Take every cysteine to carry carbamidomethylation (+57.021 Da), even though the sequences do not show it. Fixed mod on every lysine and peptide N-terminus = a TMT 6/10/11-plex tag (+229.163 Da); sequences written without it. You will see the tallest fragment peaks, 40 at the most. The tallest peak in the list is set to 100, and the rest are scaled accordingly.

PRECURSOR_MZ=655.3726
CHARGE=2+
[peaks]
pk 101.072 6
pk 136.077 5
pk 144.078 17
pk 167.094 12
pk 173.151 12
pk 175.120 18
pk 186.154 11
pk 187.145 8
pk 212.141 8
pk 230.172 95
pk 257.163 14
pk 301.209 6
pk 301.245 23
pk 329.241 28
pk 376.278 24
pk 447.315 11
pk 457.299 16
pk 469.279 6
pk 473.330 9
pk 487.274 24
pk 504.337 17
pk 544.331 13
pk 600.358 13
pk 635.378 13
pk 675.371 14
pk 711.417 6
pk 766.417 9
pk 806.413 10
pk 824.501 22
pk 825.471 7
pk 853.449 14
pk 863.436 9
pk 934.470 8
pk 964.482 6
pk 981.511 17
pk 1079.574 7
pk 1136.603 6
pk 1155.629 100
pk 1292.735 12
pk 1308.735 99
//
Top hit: VQSMMGAK, high, 99%
Mods: only the fixed ones | Matched intensity: 44% | Bonds covered: 7 of 7 | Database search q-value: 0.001 | Protein: methylmalonate-semialdehyde dehydrogenase (CoA acylating) (mmsA3, Q0K1Z2) | Organism: Cupriavidus necator
Ion assignments:
376.278 → y1
447.315 → y2
504.337 → y3
635.378 → y4
766.417 → y5
853.449 → y6
981.511 → y7
329.241 → b1
457.299 → b2
544.331 → b3
675.371 → b4
806.413 → b5
863.436 → b6
934.470 → b7
964.482 → y7-NH3
301.245 → a1
101.072 → Imm-Q
230.172 → intact tag

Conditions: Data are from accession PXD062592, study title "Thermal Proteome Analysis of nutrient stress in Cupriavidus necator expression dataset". Species sampled: Cupriavidus necator H16. Conditions of this sample: strain: H16; material: cells. Peptides were generated by digestion with trypsin. What were the spectra measured on? Q Exactive. These are deconvoluted peaks, so an ion of higher charge, the precursor included, can appear at its 1+ m/z.